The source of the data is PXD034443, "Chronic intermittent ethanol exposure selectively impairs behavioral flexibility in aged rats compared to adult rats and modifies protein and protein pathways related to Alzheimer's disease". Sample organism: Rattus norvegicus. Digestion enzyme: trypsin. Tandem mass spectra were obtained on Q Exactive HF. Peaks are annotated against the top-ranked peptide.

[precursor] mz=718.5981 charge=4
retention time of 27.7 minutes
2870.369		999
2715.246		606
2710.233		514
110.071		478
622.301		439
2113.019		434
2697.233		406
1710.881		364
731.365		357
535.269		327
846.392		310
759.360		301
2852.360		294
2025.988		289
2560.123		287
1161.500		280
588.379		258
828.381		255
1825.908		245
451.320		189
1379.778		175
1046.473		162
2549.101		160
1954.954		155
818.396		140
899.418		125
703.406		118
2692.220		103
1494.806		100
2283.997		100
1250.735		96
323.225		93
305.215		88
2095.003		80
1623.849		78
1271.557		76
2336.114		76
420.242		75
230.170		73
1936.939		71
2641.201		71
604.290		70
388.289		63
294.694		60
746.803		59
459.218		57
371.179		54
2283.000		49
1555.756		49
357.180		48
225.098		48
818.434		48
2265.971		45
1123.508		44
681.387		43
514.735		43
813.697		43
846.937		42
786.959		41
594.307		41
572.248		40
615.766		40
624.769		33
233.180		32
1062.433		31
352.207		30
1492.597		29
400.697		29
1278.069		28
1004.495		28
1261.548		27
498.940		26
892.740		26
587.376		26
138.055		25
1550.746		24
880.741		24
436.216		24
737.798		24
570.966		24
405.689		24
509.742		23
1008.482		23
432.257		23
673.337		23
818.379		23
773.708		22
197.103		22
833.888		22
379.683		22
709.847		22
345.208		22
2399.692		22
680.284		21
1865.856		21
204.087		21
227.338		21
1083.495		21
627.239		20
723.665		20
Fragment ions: y(1) at 451.320, y(2) at 588.379, y(2) 2+ at 294.694, y(3) at 703.406, y(3) 2+ at 352.207, y(4) at 818.434, y(5) at 1250.735, y(6) at 1379.778, y(7) at 1494.806, y(7) 3+ at 498.940, y(8) at 1623.849, y(9) at 1710.881, y(9) 3+ at 570.966, y(10) at 1825.908, y(11) at 1954.954, y(12) at 2025.988, y(13) at 2113.019, b(1) at 420.242, b(2) at 535.269, b(3) at 622.301, b(4) at 759.360, b(5) at 846.392, b(6) 2+ at 459.218, b(7) at 1046.473, b(8) at 1161.500, b(9) 2+ at 624.769, b(11) at 1492.597, b(11) 2+ at 746.803, b(14) 3+ at 723.665, b(15) at 2283.997, y(6)-H2O 2+ at 681.387, y(9)-H2O 2+ at 846.937, y(11)-H2O at 1936.939, y(12)-H2O 2+ at 1004.495, y(13)-H2O at 2095.003, b(3)-H2O at 604.290, b(4)-H2O 2+ at 371.179, b(5)-H2O at 828.381, b(6)-H2O at 899.418, b(7)-H2O 2+ at 514.735, b(8)-H2O 2+ at 572.248, b(9)-H2O 2+ at 615.766, b(10)-H2O 2+ at 680.284, b(11)-H2O 2+ at 737.798, b(15)-H2O at 2265.971, a(3) at 594.307, a(4) at 731.365, a(5) at 818.396, int(SH-CO) at 197.103, int(SH) at 225.098, H immonium at 110.071, intact tag at 305.215
ID: (tmtpro)-DDSHSAEDSEDEK(tmtpro)DDHK(tmtpro) - 0.99
PTMs: a TMTpro tag on the N-terminus, a TMTpro tag on K13 and a TMTpro tag on K17
Calculated mass: 2870.3624 Da
Share of listed intensity explained: 60%
Cleavages seen: 16 of 16
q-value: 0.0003
Measured neutral mass: 2870.363 Da
Order not fixed by the main ion series: none